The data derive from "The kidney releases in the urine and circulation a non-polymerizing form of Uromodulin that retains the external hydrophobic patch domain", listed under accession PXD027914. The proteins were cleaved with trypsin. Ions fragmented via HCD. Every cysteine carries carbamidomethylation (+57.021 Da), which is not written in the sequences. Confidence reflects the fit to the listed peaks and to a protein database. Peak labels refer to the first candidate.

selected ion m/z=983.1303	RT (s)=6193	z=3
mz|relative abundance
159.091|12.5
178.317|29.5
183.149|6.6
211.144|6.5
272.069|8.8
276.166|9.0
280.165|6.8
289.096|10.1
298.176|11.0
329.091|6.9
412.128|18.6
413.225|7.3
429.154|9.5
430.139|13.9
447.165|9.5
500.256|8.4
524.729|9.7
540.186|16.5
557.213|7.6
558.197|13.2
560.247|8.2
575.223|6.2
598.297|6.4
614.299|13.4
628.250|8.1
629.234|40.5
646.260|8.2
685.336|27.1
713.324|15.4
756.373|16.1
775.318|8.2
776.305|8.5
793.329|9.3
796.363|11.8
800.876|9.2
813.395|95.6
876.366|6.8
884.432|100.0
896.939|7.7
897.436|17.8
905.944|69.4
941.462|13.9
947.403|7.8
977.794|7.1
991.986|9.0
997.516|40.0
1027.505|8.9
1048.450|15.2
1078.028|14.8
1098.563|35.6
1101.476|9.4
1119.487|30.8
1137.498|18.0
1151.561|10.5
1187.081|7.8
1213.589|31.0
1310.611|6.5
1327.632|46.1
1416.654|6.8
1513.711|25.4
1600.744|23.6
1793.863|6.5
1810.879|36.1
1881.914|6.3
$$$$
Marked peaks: 159.091 is immonium W, 183.149 is internal-PL-28, 211.144 is internal-PL, 272.069 is b_2-17, 276.166 is y_2, 280.165 is internal-PLS-18, 289.096 is b_2, 298.176 is internal-PLS, 329.091 is b_3-17, 413.225 is y_3, 429.154 is b_4-18, 430.139 is b_4-17, 447.165 is b_4, 500.256 is y_4, 557.213 is b_5-18, 558.197 is b_5-17, 575.223 is b_5, 598.297 is y_12-18^2+, 614.299 is y_5, 628.250 is b_6-18, 629.234 is b_6-17, 646.260 is b_6, 685.336 is y_6, 713.324 is internal-PLSWND, 756.373 is y_7, 775.318 is b_7-18, 776.305 is b_7-17, 793.329 is b_7, 796.363 is y_8-17, 800.876 is y_15^2+, 813.395 is y_8, 876.366 is b_8-18, 884.432 is y_9, 896.939 is y_17-18^2+, 897.436 is y_17-17^2+, 905.944 is y_17^2+, 941.462 is y_18^2+, 947.403 is b_9-18, 991.986 is y_19^2+, 997.516 is y_10, 1027.505 is y_20^2+, 1048.450 is b_10-18, 1078.028 is y_21^2+, 1098.563 is y_11, 1119.487 is b_11-18, 1137.498 is b_11, 1151.561 is y_22^2+, 1187.081 is y_23^2+, 1213.589 is y_12, 1310.611 is y_13-17, 1327.632 is y_13, 1416.654 is b_14-18, 1513.711 is y_14, 1600.744 is y_15, 1793.863 is y_17-17, 1810.879 is y_17, 1881.914 is y_18
Assignment: QCGTQAFTATAPLSWNDTLAGAANSHTR
Match confidence: 99%
Molecular formula: C124H191N39O43S | Bonds covered: 23 of 27 | Measured neutral mass: 2946.369 Da